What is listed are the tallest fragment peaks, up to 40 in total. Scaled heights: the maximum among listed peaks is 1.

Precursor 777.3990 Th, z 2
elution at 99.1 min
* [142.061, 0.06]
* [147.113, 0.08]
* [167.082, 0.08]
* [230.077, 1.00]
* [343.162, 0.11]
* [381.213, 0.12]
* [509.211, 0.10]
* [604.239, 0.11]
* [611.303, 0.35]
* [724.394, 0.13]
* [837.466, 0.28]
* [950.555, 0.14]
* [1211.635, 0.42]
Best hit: [Carbamidomethyl]-DGIC[Carbamidomethyl]TLLITEFSK [75%]
Marked peaks:
* [142.061, 0.06] none
* [147.113, 0.08] y1
* [167.082, 0.08] none
* [230.077, 1.00] b2
* [343.162, 0.11] b3
* [381.213, 0.12] y3
* [509.211, 0.10] none
* [604.239, 0.11] b5
* [611.303, 0.35] y5
* [724.394, 0.13] y6
* [837.466, 0.28] y7
* [950.555, 0.14] y8
* [1211.635, 0.42] y10

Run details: The sample was obtained from Mus musculus. Conditions of this sample: material: soleus muscle fiber sarcoplasm, laser-microdissected; extract: tryptic digest. Digestion: trypsin. The measurements were made on Q Exactive.